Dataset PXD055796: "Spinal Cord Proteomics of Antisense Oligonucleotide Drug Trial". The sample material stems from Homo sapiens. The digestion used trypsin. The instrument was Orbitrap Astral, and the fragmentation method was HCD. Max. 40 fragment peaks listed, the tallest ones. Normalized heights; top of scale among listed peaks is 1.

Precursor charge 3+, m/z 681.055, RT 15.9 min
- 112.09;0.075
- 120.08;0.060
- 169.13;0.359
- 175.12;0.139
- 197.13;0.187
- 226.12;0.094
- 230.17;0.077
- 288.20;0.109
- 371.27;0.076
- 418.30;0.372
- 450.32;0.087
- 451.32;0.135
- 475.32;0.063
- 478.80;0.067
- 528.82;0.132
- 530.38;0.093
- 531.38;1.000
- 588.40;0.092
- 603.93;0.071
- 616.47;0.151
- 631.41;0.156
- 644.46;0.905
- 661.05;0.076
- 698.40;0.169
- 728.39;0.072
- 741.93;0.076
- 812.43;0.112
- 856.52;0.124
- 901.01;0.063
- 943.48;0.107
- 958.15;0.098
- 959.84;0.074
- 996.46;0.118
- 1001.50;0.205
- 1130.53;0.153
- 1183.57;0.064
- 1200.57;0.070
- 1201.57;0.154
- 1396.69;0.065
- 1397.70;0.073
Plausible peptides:
1. (tmtpro)-LLIPVAEGMN(-nh3)EIWLR [favoured]
Observed mass: 2040.143 Da
Identified fragments:
112.09 Imm-R-17
169.13 internal-PV-28
175.12 y1
197.13 internal-PV
288.20 y2
418.30 b1
531.38 b2
616.47 a3
644.46 b3
698.40 y5-18
812.43 y14(2+)
1001.50 y8
1130.53 y9
1183.57 y10-18
1201.57 y10
1397.70 y12